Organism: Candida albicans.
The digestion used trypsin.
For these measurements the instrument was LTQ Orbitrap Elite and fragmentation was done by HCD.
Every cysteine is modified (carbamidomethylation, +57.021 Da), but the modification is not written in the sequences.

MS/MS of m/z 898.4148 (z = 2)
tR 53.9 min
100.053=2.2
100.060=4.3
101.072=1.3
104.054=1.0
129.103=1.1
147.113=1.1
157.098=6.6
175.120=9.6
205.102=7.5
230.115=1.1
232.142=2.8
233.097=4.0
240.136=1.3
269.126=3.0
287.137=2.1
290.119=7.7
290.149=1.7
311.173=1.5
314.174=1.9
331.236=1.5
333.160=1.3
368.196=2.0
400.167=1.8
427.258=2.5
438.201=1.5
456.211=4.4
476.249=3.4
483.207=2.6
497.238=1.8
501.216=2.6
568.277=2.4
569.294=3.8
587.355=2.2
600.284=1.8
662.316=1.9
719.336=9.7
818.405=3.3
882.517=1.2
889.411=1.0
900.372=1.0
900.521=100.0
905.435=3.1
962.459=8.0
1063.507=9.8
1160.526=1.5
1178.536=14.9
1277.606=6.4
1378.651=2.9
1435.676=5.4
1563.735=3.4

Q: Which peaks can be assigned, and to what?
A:
- 104.054: imm. M
- 129.103: internal VG-CO
- 157.098: internal VG
- 175.120: y1
- 205.102: a2
- 230.115: internal AGT
- 233.097: b2
- 287.137: internal GAGT
- 290.119: b3
- 290.149: y2
- 400.167: b5-H2O
- 476.249: y4
- 501.216: b6-H2O
- 600.284: b7-H2O
- 662.316: y6
- 719.336: y7
- 818.405: y8
- 889.411: p-H2O 2+
- 905.435: y9
- 962.459: y10
- 1063.507: y11
- 1160.526: y12-H2O
- 1178.536: y12
- 1277.606: y13
- 1378.651: y14
- 1435.676: y15
- 1563.735: y17

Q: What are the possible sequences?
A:
1. TMGAGTVDTGSVGGESVDR, 0.99